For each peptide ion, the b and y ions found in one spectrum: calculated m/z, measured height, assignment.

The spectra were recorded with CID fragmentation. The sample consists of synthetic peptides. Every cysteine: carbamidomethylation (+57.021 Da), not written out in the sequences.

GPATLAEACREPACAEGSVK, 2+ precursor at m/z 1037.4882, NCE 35
327.166	34	b4+
390.235	362	y4+
440.250	52	b5+
511.287	34	b6+
514.253	52	b10++
519.277	155	y5+
524.242	34	y10++
578.774	69	b11++
590.314	155	y6+
640.330	155	b7+
662.819	17	b13++
682.308	155	y12++
711.367	241	b8+
717.827	69	y13++
742.835	34	b14++
750.345	138	y7+
778.353	17	b15++
782.348	103	y14++
817.867	52	y15++
821.382	86	y8+
842.875	172	b16++
871.398	344	b9+
874.409	310	y16++
914.901	52	b18++
918.435	999	y9+
924.933	344	y17++
960.451	103	y18++
964.435	138	b19++
1008.977	620	y19++
1027.499	258	b10+
1047.478	17	y10+
1156.542	913	b11+
1203.579	121	y11+
1253.594	86	b12+
1324.631	431	b13+
1363.609	327	y12+
1434.646	482	y13+
1484.662	34	b14+
1555.699	224	b15+
1563.689	207	y14+
1634.726	155	y15+
1684.742	586	b16+
1741.763	121	b17+
1828.795	52	b18+
1848.858	17	y17+

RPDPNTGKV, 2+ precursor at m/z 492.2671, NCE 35
254.161	120	b2+
303.203	30	y3+
341.169	20	b6++
369.188	849	b3+
369.680	120	b7++
404.250	40	y4+
414.217	250	y8++
433.728	160	b8++
466.241	40	b4+
580.284	90	b5+
615.346	999	y6+
681.331	80	b6+
730.373	70	y7+
738.353	340	b7+
827.426	30	y8+
866.448	30	b8+

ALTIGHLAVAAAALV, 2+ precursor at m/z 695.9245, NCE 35
231.170	40	y2+
302.207	10	y3+
353.716	10	b7++
373.245	50	y4+
399.260	20	b4+
438.769	30	b9++
444.282	30	y5+
468.287	10	y10++
509.806	30	b11++
515.319	40	y6+
545.324	180	b12++
553.340	20	y12++
580.843	999	b13++
593.341	20	b6+
603.864	20	y13++
614.387	30	y7+
637.385	759	b14++
660.406	60	y14++
777.462	20	b8+
876.530	80	b9+
947.567	50	b10+
1018.604	120	b11+
1089.641	60	b12+
1160.679	120	b13+

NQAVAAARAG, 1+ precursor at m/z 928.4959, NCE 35
303.178	20	y3+
314.146	130	b3+
374.215	20	y4+
413.214	120	b4+
445.252	60	y5+
484.251	90	b5+
516.289	80	y6+
555.289	130	b6+
615.357	60	y7+
626.326	110	b7+
686.394	160	y8+
782.427	999	b8+
814.453	100	y9+
853.464	330	b9+

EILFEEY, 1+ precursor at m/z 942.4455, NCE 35
311.124	20	y2+
356.218	60	b3+
440.166	60	y3+
503.286	120	b4+
587.235	250	y4+
632.329	370	b5+
700.319	220	y5+
761.372	999	b6+

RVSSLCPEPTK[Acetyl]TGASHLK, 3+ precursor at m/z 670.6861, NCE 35
199.132	30	y3++
256.177	10	b2+
260.197	20	y2+
272.166	30	b5++
343.209	30	b3+
352.181	70	b6++
357.201	30	y7++
397.256	60	y3+
400.708	60	b7++
430.241	30	b4+
442.253	90	y8++
465.229	90	b8++
484.288	90	y4+
513.755	80	b9++
541.304	999	y10++
543.325	300	b5+
555.325	100	y5+
564.279	60	b10++
605.825	70	y11++
612.346	310	y6+
649.332	240	b11++
654.351	470	y12++
699.856	80	b12++
703.356	819	b6+
713.394	280	y7+
728.367	50	b13++
734.367	110	y13++
763.885	30	b14++
800.408	50	b7+
807.401	60	b15++
834.425	20	y15++
875.931	80	b16++
877.941	20	y16++
883.500	120	y8+
927.475	40	y17++
929.451	629	b8+
932.473	360	b17++
984.547	70	y9+
1081.600	549	y10+
1127.551	30	b10+
1210.643	10	y11+
1307.695	60	y12+

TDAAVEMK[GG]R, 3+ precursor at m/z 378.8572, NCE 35
175.119	148	y1+
209.132	37	y2++
217.082	388	b2+
274.652	259	y3++
288.119	167	b3+
339.174	130	y4++
359.156	425	b4+
388.708	370	y5++
417.257	462	y2+
424.226	240	y6++
458.225	278	b5+
459.745	999	y7++
480.726	111	b8++
517.258	278	y8++
548.297	462	y3+
587.267	148	b6+
677.340	148	y4+
776.408	19	y5+

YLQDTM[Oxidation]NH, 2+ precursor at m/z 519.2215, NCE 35
270.120	50	y2+
277.155	490	b2+
381.148	440	y6++
405.213	210	b3+
417.155	70	y3+
437.690	140	y7++
621.288	30	b5+
633.230	639	y5+
761.288	999	y6+
768.323	10	b6+
874.372	30	y7+
882.366	10	b7+

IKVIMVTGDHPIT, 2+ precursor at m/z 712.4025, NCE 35
242.186	32	b2+
330.202	32	y3+
341.255	63	b3+
370.682	21	y7++
393.251	21	b7++
454.339	32	b4+
467.261	32	y4+
479.276	11	b9++
542.279	32	y10++
547.805	42	b10++
582.288	74	y5+
585.379	84	b5+
591.813	32	y11++
596.331	147	b11++
639.310	273	y6+
652.873	999	b12++
655.860	74	y12++
684.448	704	b6+
740.357	147	y7+
785.495	74	b7+
839.426	95	y8+
842.517	32	b8+
957.544	126	b9+
970.466	147	y9+
1083.550	147	y10+
1094.603	116	b10+
1182.619	210	y11+
1191.655	32	b11+
1304.740	21	b12+

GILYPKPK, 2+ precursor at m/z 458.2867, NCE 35
147.113	40	y1+
171.113	170	b2+
244.166	110	y2+
284.197	450	b3+
316.692	40	y5++
336.708	10	b6++
372.261	50	y3+
373.234	430	y6++
385.234	10	b7++
429.776	50	y7++
447.260	170	b4+
469.313	999	y4+
544.313	20	b5+
632.377	769	y5+
672.408	20	b6+
745.461	549	y6+
769.461	50	b7+

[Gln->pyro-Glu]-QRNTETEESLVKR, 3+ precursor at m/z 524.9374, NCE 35
175.119	200	y1+
201.645	20	y3++
242.119	10	b4++
258.187	70	y4++
268.140	60	b2+
301.703	519	y5++
303.214	300	y2+
357.164	639	b6++
366.224	190	y6++
382.183	70	b3+
402.282	849	y3+
421.686	160	b7++
430.745	70	y7++
481.269	10	y8++
483.231	180	b4+
486.207	50	b8++
515.366	400	y4+
529.723	30	b9++
545.791	20	y9++
586.265	40	b10++
596.314	40	y10++
602.398	999	y5+
612.274	729	b5+
635.799	20	b11++
653.336	130	y11++
713.321	519	b6+
731.441	589	y6+
842.364	639	b7+
860.484	150	y7+
961.531	60	y8+
971.406	280	b8+
1058.438	110	b9+
1171.523	50	b10+
1270.591	40	b11+

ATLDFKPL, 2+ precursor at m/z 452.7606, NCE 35
173.092	270	b2+
229.155	310	y2+
286.176	27	b3+
357.250	122	y3+
366.718	567	y6++
387.213	54	b7++
401.203	189	b4+
417.242	149	y7++
504.318	324	y4+
548.271	149	b5+
619.345	661	y5+
676.366	203	b6+
732.429	999	y6+

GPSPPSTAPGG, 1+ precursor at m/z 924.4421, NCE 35
436.219	20	b5+
523.251	50	b6+
586.283	30	y7+
624.299	130	b7+
683.336	999	y8+
695.336	999	b8+
770.368	90	y9+
792.389	30	b9+
849.410	30	b10+
867.421	10	y10+